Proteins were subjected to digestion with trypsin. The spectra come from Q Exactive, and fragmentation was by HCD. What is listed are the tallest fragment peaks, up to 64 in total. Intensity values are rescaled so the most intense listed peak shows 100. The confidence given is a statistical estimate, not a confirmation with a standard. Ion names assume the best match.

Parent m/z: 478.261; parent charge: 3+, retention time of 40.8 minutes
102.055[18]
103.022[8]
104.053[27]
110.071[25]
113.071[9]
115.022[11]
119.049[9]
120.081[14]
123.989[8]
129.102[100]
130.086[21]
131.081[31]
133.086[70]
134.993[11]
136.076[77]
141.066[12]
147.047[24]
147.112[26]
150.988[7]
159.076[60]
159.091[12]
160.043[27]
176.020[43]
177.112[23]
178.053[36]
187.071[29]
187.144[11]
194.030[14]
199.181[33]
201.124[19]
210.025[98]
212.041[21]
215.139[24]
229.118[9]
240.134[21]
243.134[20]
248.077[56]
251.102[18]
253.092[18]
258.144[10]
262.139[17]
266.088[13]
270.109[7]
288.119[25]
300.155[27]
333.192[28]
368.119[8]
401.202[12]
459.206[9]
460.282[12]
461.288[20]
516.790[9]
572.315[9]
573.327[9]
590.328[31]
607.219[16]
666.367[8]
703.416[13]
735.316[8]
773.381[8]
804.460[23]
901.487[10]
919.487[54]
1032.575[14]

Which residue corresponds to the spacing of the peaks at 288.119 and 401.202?
Taking the difference yields 113.083, in agreement with leucine or isoleucine (L/I), residue mass 113.084.

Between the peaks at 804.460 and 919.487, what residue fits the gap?
The step is 115.027; aspartate (D) has residue mass 115.027 and matches it.

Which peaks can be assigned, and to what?
147.112 [y1], 333.192 [y2], 461.288 [y3], 590.328 [y4], 703.416 [y5], 804.460 [y6], 919.487 [y7], 1032.575 [y8], 516.790 [y8++], 573.327 [y9++], 666.367 [y11++], 159.076 [b2], 288.119 [b3], 401.202 [b4], 129.102 [y1-H2O], 130.086 [y1-NH3], 572.315 [y4-H2O], 901.487 [y7-H2O], 141.066 [b2-H2O], 270.109 [b3-H2O], 131.081 [a2], 300.155 [internal GEL], 459.206 [internal DTIE], 102.055 [imm(E)], 159.091 [imm(W)]

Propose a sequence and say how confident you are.
TGELIDTIEKWK (99%)

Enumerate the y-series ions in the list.
y1, y2, y3, y4, y5, y6, y7, y8, y9 and y11.

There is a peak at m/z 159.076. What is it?
For m/z 159.076, the assignment is b2: the first 2 residues (TG), charge 1+.

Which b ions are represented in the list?
b2, b3 and b4.